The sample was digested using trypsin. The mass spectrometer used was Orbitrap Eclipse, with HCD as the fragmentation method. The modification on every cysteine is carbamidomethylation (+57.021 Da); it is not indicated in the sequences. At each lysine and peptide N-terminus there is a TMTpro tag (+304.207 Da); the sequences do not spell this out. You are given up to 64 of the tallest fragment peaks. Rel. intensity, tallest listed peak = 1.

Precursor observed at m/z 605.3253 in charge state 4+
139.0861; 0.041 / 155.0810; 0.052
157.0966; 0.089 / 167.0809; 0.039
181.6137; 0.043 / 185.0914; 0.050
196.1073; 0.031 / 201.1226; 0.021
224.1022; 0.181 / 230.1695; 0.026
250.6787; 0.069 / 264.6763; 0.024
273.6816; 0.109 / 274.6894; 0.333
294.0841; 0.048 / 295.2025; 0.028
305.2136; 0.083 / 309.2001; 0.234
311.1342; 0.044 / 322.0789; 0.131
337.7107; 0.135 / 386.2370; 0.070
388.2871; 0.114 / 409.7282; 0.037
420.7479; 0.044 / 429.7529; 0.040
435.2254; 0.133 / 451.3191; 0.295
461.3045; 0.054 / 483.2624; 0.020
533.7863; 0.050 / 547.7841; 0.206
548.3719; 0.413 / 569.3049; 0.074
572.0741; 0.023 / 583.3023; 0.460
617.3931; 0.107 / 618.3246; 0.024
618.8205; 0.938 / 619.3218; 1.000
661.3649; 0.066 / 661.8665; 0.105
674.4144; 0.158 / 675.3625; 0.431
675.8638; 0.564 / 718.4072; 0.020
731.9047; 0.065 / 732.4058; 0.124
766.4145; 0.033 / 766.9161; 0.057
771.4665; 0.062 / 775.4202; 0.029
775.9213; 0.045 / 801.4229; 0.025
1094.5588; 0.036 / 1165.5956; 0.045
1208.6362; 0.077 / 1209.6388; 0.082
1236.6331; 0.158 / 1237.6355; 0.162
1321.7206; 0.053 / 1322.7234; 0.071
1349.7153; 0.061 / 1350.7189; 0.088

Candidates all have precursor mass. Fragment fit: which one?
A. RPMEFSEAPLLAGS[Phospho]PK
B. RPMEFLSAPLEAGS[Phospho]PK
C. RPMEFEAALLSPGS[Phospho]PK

Answer: C, RPMEFEAALLSPGS[Phospho]PK. b and y ions matched in the spectrum: 5 for A, 5 for B and 16 for C.

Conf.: 99%
Peak identities:
451.3191 y1
548.3719 y2
274.6894 y2²⁺
435.2254 y5²⁺
409.7282 b4²⁺
483.2624 b5²⁺
1094.5588 b6
547.7841 b6²⁺
1165.5956 b7
583.3023 b7²⁺
1236.6331 b8
618.8205 b8²⁺
1349.7153 b9
675.3625 b9²⁺
731.9047 b10²⁺
775.4202 b11²⁺
617.3931 y3-H3PO4
309.2001 y3-H3PO4²⁺
674.4144 y4-H3PO4
337.7107 y4-H3PO4²⁺
771.4665 y5-H3PO4
386.2370 y5-H3PO4²⁺
429.7529 y6-H3PO4²⁺
801.4229 b4-NH3
766.4145 b11-H2O²⁺
1208.6362 a8
1321.7206 a9
1209.6388 parent²⁺
155.0810 int. PG
157.0966 int. SP-CO
167.0809 int. SP-H2O
185.0914 int. SP
201.1226 int. LS
322.0789 int. PGS[Phospho]
305.2136 whole tag
619.3218 b8²⁺+i
675.8638 b9²⁺+i
766.9161 b11-H2O²⁺+i
775.9213 b11²⁺+i
1237.6355 b8+i
1322.7234 a9+i
1350.7189 b9+i